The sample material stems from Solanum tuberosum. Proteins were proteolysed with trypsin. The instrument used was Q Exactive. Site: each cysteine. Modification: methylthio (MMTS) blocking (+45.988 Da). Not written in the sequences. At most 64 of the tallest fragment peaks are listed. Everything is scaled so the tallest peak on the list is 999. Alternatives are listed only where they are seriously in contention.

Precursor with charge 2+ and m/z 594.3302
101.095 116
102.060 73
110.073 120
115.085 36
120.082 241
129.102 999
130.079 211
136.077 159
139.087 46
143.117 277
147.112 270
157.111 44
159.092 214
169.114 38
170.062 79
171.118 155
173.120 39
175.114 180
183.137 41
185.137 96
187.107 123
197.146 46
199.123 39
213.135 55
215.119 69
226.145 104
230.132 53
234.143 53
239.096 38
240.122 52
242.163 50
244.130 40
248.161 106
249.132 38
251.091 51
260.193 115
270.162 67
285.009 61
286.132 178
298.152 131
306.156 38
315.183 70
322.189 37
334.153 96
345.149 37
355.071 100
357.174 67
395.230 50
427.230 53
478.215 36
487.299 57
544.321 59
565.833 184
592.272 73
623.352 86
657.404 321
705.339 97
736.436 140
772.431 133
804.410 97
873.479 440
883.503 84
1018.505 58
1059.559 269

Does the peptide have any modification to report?
None.

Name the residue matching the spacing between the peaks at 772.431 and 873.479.
They sit 101.048 apart, and that matches threonine (T) (residue mass 101.048).

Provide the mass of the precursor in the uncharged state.
Subtract 1.00728 from the m/z and multiply the result by 2: 1186.646 Da.

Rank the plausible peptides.
KWTDGLALQR (prob. 99%)

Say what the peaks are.
* 487.30 = y4
* 657.40 = y6 +GL
* 772.43 = y7 +D
* 873.48 = y8 +T
* 1059.56 = y9 +W
* 315.18 = b2 +KW
* 298.15 = b2-NH3
* 286.13 = b5-NH3(2+)
* 159.09 = Imm-W

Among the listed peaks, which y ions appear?
y4, y6, y7, y8 and y9.

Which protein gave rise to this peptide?
MPN domain-containing protein (KY290_022655, A0ABQ7V4Z4), residues 227 to 236; the same sequence is also encoded elsewhere (other genes: 1).

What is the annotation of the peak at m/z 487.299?
m/z 487.299 corresponds to y4, i.e. the last 4 residues (ALQR), charge 1+.